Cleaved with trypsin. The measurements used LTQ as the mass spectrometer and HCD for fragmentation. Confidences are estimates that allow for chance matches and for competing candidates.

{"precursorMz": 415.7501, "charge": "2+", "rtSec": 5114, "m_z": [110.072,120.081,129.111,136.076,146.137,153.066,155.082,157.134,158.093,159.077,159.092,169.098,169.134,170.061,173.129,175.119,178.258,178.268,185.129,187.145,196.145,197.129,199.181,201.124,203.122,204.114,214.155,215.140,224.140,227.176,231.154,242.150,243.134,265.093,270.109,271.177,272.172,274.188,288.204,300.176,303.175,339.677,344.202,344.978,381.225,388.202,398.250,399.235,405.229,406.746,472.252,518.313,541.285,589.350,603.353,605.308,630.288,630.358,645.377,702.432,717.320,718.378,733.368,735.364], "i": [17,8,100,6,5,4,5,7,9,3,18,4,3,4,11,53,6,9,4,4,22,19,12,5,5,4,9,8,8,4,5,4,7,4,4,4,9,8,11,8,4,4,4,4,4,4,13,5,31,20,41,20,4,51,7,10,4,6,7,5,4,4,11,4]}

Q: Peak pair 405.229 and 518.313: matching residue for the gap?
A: A gap of 113.084 fits leucine or isoleucine (L/I), residue mass 113.084.

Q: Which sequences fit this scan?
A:
1. QLALMVR (99%)

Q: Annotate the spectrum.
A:
- y1-NH3, 158.093
- y1, 175.119
- a2, 214.155
- b2-H2O, 224.140
- b2, 242.150
- y2, 274.188
- int. LMV, 344.202
- y3-NH3, 388.202
- y3, 405.229
- parent-H2O^2+, 406.746
- y4, 518.313
- y5, 589.350
- y6, 702.432

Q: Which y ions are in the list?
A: y1, y2, y3, y4, y5 and y6.

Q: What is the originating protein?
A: Probable peptide ABC transporter, substrate-binding-protein (RHE_PC00135, Q2K1I1), residues 474 to 480.